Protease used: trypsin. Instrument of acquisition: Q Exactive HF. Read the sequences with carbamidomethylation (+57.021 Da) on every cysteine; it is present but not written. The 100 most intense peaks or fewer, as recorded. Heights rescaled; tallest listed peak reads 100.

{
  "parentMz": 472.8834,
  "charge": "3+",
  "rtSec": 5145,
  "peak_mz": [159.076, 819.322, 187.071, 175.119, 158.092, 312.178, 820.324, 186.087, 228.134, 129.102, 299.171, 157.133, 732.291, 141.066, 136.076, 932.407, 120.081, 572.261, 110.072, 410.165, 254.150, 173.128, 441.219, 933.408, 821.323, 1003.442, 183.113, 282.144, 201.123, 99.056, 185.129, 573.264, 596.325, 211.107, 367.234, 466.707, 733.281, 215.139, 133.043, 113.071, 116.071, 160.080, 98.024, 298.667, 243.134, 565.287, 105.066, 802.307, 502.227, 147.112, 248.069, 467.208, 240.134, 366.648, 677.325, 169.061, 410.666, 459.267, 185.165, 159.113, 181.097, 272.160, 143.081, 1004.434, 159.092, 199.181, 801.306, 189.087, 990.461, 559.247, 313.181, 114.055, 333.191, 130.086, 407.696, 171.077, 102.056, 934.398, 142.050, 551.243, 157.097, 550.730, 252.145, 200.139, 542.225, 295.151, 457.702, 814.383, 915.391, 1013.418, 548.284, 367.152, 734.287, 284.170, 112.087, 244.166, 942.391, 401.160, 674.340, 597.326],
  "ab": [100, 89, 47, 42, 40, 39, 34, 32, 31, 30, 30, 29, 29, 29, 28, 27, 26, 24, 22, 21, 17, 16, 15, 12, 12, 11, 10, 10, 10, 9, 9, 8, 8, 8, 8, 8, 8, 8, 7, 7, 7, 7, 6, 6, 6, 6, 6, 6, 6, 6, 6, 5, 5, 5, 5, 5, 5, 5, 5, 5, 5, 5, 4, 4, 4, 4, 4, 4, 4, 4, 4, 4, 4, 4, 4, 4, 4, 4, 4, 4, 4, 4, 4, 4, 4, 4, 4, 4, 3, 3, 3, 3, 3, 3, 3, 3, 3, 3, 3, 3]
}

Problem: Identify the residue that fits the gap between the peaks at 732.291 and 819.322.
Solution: The observed gap, 87.031, agrees with the residue mass of serine (S), 87.032.

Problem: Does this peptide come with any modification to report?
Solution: No, none to report.

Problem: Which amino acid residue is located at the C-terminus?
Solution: Arginine (R).

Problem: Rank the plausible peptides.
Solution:
1. DALNALSCMEHR	99%

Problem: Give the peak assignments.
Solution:
y1	175.12
y2	312.18
y3	441.22
y4	572.26
y5	732.29
y5 2+	366.65
y6	819.32
y6 2+	410.17
y7	932.41
y7 2+	466.71
y8	1003.44
y8 2+	502.23
y9 2+	559.25
b2	187.07
y1-NH3	158.09
y2-NH3	295.15
y6-H2O	801.31
y6-H2O 2+	401.16
y7-H2O 2+	457.70
y9-NH3 2+	550.73
b2-H2O	169.06
b3-H2O	282.14
a2	159.08
a3	272.16
int. AL-CO	157.13
int. LS-CO	173.13
int. LS-H2O	183.11
int. AL	185.13
int. NA	186.09
int. LN-CO	200.14
int. LS	201.12
int. LN	228.13
int. SC	248.07
int. ALN	299.17
imm(E)	102.06
imm(H)	110.07
imm(R-NH3)	112.09
imm(C(cam))	133.04
a2 M+1	160.08
y2 M+1	313.18
y5 2+ M+1	367.15
y6 2+ M+1	410.67
y7 2+ M+1	467.21
y4 M+1	573.26
y6 M+1	820.32
y6 M+2	821.32
y7 M+1	933.41